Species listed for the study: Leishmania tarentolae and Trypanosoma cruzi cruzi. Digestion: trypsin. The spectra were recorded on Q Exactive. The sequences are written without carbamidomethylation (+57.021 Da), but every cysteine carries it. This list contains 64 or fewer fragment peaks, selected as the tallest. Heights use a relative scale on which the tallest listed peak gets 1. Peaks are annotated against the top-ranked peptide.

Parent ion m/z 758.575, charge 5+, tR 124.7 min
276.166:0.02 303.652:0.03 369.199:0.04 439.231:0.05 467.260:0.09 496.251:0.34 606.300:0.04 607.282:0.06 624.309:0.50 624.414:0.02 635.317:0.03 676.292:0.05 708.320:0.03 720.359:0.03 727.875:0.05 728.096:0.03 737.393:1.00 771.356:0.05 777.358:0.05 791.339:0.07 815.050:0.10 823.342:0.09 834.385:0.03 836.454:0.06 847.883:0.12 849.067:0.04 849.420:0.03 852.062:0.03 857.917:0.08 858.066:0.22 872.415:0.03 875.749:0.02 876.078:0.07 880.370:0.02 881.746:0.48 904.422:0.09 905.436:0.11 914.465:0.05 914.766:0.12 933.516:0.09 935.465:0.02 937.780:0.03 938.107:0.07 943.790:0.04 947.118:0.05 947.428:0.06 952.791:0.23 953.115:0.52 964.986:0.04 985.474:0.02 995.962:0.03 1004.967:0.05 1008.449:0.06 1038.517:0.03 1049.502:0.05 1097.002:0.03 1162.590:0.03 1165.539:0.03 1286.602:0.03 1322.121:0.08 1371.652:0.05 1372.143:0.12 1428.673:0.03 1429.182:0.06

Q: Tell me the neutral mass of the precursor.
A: By the relation M = (m/z − 1.00728) × 5, M is 3787.839 Da.

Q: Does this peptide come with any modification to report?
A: Yes. On the peptide: deamidation on N7.

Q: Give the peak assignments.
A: y2 +TR = 276.166; y3 +Y = 439.231; y4 +G = 496.251; y5 +Q = 624.309; y6 +L = 737.393; y6 2+ = 369.199; y7 +V = 836.454; y8 +P = 933.516; y8 2+ = 467.260; b6 = 708.320; b7 +N[+0.9840] = 823.342; b8 +G = 880.370; b9 +K = 1008.449; b12 2+ +PMD = 676.292; b14 2+ +TE = 791.339; b15 2+ +L = 847.883; b16 2+ +L = 904.422; b18 2+ +SN = 1004.967; b20 2+ +PS = 1097.002; b21 2+ +H = 1165.539; b21 3+ = 777.358; b22 3+ +L = 815.050; b23 2+ +E = 1286.602; b23 3+ = 858.066; b24 2+ +A = 1322.121; b24 3+ = 881.746; b25 2+ +V = 1371.652; b25 3+ = 914.766; b26 2+ +N = 1428.673; b26 3+ = 952.791; y5-H2O = 606.300; y5-NH3 = 607.282; y5-H2O 2+ = 303.652; y6-NH3 = 720.359; b18-H2O 2+ = 995.962; int PSHLEA = 635.317; b25 2+ isotope = 1372.143; b26 2+ isotope = 1429.182

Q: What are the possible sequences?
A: STMTMRN[+0.9840]GKPMDTELLSNPSHLEAVNPVLQGYTR
Certainty: 0.95

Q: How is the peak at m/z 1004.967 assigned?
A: The peak at m/z 1004.967 is b18 2+: the first 18 residues (STMTMRNGKPMDTELLSN), charge 2+.